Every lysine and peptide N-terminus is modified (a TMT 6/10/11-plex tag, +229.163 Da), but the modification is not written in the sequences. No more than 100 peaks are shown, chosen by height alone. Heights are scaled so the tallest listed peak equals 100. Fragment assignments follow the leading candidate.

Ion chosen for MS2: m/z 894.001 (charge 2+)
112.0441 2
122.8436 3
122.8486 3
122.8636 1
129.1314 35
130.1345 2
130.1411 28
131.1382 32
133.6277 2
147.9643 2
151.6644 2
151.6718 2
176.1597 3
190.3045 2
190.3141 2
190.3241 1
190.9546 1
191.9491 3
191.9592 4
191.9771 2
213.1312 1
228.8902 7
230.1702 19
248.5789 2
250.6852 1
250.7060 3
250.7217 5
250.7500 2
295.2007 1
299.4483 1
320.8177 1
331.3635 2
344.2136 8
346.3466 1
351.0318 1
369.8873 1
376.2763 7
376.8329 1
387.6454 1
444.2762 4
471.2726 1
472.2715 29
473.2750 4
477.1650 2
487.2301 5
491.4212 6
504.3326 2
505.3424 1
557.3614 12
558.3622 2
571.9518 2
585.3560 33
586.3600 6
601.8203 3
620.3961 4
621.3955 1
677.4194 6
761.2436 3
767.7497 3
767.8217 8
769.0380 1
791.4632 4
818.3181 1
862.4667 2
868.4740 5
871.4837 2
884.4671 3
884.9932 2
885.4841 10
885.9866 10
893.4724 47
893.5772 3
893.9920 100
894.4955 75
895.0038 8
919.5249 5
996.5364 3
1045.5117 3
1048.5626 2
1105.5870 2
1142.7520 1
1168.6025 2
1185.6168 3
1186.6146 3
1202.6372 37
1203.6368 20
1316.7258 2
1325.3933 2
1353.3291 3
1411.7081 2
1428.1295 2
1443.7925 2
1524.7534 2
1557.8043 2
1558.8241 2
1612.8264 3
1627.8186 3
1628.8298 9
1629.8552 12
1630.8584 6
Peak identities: 376.2763 y1, 620.3961 y3, 677.4194 y4, 791.4632 y5, 919.5249 y6, 1048.5626 y7, 1105.5870 y8, 1202.6372 y9, 601.8203 y9++, 1443.7925 y11, 344.2136 b1, 472.2715 b2, 585.3560 b3, 868.4740 b6, 996.5364 b7, 1411.7081 b11, 1185.6168 y9-NH3, 444.2762 a2, 557.3614 a3, 884.9932 precursor-H2O++, 885.4841 precursor-NH3++, 893.9920 precursor++, 230.1702 cleaved tag, 129.1314 reporter ion, 130.1345 reporter ion, 130.1411 reporter ion, 131.1382 reporter ion, 473.2750 b2 M+1, 558.3622 a3 M+1, 586.3600 b3 M+1, 621.3955 y3 M+1, 885.9866 precursor-NH3++ M+1, 894.4955 precursor++ M+1, 895.0038 precursor++ M+2, 1186.6146 y9-NH3 M+1, 1203.6368 y9 M+1
Peptide call: NQIPGEQNGPFK (0.99)
Calculated mass: 1785.9779 Da; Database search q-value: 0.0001; Source protein: Serine hydroxymethyltransferase (glyA, A0A171J9Q7); Taxon: Lacticaseibacillus rhamnosus; Neutral mass: 1785.987 Da; Order not shown by the fragments: P10-F11

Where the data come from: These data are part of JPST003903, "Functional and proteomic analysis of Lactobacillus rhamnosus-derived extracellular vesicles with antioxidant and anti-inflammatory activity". The biological source of the sample is Lacticaseibacillus rhamnosus. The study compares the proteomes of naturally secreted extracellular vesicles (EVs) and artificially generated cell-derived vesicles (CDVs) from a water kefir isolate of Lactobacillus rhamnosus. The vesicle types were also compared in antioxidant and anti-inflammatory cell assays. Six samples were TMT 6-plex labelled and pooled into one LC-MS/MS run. Vesicles lysed in 8 M urea, reduced with DTT, alkylated with iodoacetamide, trypsin digested, C18 desalted, TMT 6-plex labelled and pooled; nano-LC on PepMap C18 50 cm, 180 min gradient, Orbitrap Exploris 480. Conditions of this sample: strain: BS-Pro-8 (KCTC 15876BP); material: bacterial vesicles (extracellular vesicles and cell-derived vesicles, pooled); method: TMT 6-plex, nano-LC C18, Orbitrap Exploris 480; tmt channels: extracellular vesicles and cell-derived vesicles. Digestion: trypsin. Fragmented using HCD.